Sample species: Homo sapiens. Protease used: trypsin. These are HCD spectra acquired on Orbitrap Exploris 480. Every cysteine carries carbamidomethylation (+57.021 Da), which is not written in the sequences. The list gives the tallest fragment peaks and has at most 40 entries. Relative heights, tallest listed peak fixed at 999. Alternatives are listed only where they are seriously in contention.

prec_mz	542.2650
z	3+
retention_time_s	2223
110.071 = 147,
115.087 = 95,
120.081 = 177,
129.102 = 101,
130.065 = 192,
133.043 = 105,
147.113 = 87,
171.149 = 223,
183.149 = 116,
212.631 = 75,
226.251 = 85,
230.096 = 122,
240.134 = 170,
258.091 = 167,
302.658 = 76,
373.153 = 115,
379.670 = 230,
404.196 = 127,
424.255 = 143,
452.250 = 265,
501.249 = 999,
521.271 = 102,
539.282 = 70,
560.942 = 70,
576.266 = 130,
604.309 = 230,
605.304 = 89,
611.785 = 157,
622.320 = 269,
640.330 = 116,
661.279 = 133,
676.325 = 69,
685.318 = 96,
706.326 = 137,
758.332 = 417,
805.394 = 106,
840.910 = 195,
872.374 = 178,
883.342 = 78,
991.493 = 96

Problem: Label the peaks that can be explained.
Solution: 147.11 [y1 +K], 404.20 [y3 +PC], 501.25 [y4 +P], 661.28 [y5 +C], 758.33 [y6 +P], 379.67 [y6++], 872.37 [y7 +N], 452.25 [b5], 539.28 [b6 +S], 640.33 [b7 +T], 129.10 [y1-H2O], 521.27 [b6-H2O], 622.32 [b7-H2O], 424.26 [a5], 230.10 [int(PC-CO)], 258.09 [int(PC)], 133.04 [Imm-C(cam)]

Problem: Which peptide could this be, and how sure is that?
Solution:
- PSGPISTINPCPPCK [near certain]

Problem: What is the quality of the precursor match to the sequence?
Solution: Calc. m/z 542.2656, error -1.1 ppm.